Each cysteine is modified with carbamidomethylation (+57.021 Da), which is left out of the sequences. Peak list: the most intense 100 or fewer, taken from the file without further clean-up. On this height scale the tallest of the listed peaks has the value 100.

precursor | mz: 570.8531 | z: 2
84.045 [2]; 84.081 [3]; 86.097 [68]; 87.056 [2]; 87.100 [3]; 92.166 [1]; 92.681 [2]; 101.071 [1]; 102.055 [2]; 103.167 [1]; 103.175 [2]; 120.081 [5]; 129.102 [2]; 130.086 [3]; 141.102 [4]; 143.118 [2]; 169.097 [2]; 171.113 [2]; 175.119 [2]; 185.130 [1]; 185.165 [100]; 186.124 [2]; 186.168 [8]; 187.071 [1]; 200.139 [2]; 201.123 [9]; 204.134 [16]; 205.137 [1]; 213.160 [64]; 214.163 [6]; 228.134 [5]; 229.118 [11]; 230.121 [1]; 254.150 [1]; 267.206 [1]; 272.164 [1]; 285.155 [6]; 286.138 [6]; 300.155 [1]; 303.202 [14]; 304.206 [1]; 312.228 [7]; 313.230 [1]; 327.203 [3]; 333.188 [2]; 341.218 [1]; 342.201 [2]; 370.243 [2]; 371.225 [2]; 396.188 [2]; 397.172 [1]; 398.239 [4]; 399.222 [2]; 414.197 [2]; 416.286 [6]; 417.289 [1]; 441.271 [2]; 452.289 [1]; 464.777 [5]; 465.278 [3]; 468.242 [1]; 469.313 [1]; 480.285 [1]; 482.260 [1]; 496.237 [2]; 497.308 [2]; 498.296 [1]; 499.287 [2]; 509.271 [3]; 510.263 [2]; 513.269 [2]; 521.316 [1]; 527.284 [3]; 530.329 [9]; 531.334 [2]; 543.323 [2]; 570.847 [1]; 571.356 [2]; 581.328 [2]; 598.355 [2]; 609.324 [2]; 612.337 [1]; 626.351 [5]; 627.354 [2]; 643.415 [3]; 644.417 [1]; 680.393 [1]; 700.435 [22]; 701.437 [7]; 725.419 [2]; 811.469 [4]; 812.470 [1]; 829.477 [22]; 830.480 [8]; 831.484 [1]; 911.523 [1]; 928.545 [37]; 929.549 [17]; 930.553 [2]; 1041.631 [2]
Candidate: unassigned
Precursor neutral mass: 1139.692 Da

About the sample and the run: Recorded for this sample: method: data-dependent acquisition. The enzyme used for digestion was trypsin. Peptide fragmentation: HCD.